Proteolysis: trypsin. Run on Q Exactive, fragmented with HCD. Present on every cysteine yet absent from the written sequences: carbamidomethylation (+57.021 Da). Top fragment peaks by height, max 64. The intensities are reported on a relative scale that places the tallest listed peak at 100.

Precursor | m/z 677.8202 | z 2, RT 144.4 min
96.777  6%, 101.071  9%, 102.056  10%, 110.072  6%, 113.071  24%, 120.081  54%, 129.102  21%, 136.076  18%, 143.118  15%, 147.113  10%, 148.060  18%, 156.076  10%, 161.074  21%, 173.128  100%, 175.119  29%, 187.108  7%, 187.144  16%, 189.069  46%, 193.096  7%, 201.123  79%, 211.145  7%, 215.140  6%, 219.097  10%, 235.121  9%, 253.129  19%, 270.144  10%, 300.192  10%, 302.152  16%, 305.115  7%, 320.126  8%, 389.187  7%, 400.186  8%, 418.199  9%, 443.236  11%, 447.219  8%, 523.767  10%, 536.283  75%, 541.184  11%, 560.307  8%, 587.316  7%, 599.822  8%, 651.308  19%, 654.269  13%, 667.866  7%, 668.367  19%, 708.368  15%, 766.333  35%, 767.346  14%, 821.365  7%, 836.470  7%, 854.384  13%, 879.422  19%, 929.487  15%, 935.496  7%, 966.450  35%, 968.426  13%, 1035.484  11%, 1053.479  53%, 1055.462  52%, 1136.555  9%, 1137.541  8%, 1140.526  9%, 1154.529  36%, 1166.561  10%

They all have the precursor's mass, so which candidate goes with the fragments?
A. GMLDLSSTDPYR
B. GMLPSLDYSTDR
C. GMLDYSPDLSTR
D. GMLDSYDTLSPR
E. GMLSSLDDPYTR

E, namely GMLSSLDDPYTR.

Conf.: near certain
Fragment ions: imm(Y) 136.076, a2 161.074, y1 175.119, b2 189.069, b3 302.152, b4 389.187, y4 536.283, y5 651.308, y6 766.333, y7 879.422, y8 966.450, y9-H2O 1035.484, y9 1053.479, y10 1166.561